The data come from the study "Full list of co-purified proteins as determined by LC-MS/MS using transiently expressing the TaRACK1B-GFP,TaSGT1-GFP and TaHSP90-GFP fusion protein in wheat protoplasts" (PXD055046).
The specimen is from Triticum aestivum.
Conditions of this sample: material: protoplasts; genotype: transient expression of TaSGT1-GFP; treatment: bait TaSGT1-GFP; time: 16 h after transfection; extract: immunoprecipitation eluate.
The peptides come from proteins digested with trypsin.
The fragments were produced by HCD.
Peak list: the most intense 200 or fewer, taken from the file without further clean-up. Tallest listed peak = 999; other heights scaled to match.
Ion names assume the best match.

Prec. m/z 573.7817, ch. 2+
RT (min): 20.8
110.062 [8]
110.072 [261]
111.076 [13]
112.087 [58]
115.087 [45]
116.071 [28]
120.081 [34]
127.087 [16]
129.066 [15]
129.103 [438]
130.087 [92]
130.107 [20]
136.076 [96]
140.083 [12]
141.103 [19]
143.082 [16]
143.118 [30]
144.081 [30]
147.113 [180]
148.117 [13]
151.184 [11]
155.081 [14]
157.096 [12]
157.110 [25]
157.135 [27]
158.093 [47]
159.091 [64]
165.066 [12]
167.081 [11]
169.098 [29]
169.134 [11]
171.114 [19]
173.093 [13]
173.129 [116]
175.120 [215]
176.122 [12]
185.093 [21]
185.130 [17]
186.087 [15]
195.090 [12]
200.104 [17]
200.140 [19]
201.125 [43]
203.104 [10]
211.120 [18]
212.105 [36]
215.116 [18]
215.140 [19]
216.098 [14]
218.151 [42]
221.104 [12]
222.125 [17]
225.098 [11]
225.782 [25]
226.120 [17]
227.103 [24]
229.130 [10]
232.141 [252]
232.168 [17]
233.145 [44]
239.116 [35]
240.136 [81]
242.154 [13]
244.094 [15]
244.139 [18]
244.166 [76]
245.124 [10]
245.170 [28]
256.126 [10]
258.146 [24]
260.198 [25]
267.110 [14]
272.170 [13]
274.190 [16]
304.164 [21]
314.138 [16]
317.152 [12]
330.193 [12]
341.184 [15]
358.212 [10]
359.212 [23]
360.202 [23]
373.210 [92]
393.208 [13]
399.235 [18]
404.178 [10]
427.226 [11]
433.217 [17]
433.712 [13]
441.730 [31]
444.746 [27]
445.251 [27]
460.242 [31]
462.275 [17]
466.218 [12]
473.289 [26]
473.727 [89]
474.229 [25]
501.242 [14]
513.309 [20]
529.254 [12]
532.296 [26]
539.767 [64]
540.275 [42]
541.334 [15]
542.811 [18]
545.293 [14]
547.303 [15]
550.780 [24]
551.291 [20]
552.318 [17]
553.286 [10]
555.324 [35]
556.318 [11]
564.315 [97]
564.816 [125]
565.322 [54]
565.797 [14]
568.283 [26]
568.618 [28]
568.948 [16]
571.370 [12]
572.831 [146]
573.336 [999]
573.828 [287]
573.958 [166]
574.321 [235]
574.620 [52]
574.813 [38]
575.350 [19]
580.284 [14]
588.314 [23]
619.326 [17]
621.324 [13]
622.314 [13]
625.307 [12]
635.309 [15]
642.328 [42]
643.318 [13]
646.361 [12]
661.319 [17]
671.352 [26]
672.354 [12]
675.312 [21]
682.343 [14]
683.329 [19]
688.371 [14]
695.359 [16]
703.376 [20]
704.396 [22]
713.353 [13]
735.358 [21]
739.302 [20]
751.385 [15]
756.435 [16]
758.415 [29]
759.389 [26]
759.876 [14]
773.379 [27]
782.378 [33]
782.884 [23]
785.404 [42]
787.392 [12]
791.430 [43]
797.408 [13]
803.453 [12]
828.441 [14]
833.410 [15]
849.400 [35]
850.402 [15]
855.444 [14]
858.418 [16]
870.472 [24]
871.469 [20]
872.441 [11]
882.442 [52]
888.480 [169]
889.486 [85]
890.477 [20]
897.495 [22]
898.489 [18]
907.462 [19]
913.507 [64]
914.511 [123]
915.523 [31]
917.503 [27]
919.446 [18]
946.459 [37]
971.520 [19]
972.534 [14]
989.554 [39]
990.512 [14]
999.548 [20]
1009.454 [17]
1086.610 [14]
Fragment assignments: {"112.087": "immonium R-NH3", "157.110": "y1-H2O", "158.093": "y1-NH3", "173.129": "a2", "175.120": "y1", "176.122": "y1 iso1", "201.125": "b2", "215.116": "y2-NH3", "232.141": "y2", "233.145": "y2 iso1", "360.202": "y3", "441.730": "y8-CH4SO++", "473.289": "y4", "473.727": "y8++", "474.229": "y8++ iso1", "588.314": "y5", "671.352": "y6-CH4SO", "672.354": "y6-CH4SO iso1", "735.358": "y6", "849.400": "y7", "850.402": "y7 iso1", "946.459": "y8"}
Candidate: SIPNM[Oxidation]DIQGR
How sure: 99%
Competing matches: none
Formula: C46H79N15O17S | Calculated mass: 1145.5499 Da | Share of listed intensity explained: 15% | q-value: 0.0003 | Precursor neutral mass: 1145.549 Da | Order not fixed by the main ion series: S1-I2